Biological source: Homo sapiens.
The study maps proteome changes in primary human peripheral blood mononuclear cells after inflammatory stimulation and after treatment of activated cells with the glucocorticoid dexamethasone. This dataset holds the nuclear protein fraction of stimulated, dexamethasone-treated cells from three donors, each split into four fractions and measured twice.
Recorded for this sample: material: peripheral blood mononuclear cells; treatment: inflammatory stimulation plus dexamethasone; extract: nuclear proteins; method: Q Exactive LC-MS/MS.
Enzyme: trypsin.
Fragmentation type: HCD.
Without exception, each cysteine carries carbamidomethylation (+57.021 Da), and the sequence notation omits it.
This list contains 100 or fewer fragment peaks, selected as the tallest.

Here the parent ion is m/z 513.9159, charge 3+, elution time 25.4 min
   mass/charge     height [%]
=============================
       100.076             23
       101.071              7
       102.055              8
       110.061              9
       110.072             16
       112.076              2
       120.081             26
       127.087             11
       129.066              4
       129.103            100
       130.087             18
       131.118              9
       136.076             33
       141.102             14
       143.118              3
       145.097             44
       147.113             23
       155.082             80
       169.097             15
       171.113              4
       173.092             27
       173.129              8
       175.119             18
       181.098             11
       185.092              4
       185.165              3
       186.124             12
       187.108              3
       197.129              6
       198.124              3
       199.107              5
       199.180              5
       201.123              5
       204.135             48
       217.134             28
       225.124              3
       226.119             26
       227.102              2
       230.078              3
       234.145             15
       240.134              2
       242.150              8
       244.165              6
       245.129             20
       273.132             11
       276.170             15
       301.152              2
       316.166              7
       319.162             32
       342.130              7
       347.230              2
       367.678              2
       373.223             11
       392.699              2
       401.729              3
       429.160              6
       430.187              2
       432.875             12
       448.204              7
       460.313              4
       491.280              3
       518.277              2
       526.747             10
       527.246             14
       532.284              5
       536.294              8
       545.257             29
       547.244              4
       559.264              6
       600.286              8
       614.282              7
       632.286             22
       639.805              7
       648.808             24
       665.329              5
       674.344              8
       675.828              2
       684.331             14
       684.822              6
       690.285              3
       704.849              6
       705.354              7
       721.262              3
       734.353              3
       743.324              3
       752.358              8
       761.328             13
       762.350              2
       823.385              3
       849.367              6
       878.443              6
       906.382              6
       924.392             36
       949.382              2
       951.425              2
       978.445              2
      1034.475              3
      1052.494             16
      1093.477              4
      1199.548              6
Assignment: ATAPFKYESPEN(deam)GK [0.99]
PTMs: deamidation on N12
Elemental formula: C69H102N16O24
Calculated mass: 1538.7253 Da
Precursor mass error: +0.4 ppm
Species: Homo sapiens
Observed mass: 1538.726 Da
Identified fragments:
129.103	y1-H2O
155.082	b2-H2O
204.135	y2
145.097	a2
924.392	y8
136.076	immonium Y
319.162	y3
545.257	y5
217.134	int(PF-CO)
173.092	b2
120.081	immonium F
226.119	b3-H2O
648.808	y11(2+)
147.113	y1
632.286	y6
245.129	int(PF)
130.087	y1-NH3
1052.494	y9
169.097	int(AP)
276.170	int(FK)
527.246	y5-H2O
684.331	y12(2+)
141.102	int(AP-CO)
761.328	y7
186.124	y2-H2O
432.875	y11(3+)
273.132	y5(2+)
373.223	int(PFK)
526.747	y9(2+)
752.358	int(PFKYES)
102.055	immonium E
600.286	y10(2+)
342.130	int(PEN(deam))
639.805	y11-H2O(2+)
448.204	y4
316.166	int(APF)
614.282	y6-H2O
906.382	y8-H2O
429.160	int(SPEN(deam))
1199.548	y10
665.329	int(PFKYE)
199.107	int(PE-CO)
185.092	int(SP)
743.324	y7-H2O
1034.475	y9-H2O
187.108	y2-NH3
227.102	int(PE)
430.187	y4-H2O
978.445	b9-NH3
301.152	y3-H2O